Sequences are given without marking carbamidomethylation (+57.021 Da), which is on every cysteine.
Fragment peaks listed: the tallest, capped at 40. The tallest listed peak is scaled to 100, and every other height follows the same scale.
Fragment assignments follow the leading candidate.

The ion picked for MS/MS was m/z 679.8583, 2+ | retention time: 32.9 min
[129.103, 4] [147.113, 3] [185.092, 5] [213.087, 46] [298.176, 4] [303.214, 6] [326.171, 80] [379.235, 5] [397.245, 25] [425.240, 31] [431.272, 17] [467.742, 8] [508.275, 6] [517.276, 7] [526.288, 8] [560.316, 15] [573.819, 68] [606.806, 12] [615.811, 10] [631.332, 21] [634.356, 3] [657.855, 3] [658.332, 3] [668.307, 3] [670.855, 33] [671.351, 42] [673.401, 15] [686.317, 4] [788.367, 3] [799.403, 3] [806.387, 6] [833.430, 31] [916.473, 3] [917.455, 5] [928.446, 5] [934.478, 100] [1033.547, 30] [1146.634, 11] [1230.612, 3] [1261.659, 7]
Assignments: 129.10 = y1-H2O, 147.11 = y1, 185.09 = a2, 213.09 = b2, 298.18 = a3, 303.21 = y2, 326.17 = b3, 397.25 = a4, 425.24 = b4, 431.27 = y3, 467.74 = y7++, 508.28 = b5-H2O, 517.28 = y8++, 526.29 = b5, 560.32 = y4, 573.82 = y9++, 606.81 = b10++, 631.33 = y10++, 668.31 = b6-H2O, 670.86 = precursor-H2O++, 671.35 = precursor-NH3++, 673.40 = y5, 686.32 = b6, 799.40 = b7, 833.43 = y6, 916.47 = y7-H2O, 917.46 = y7-NH3, 928.45 = b8, 934.48 = y7, 1033.55 = y8, 1146.63 = y9, 1261.66 = y10
Call: PDLVTCLEQRK [99%]
Modifications: only the fixed ones
Mass error: -0.2 ppm
Share of listed intensity explained: 95%
Bonds covered: 10 of 10

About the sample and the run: Recorded for this sample: run type: standard. The fragments were produced by HCD. No biological sample was used; the peptides were synthesised.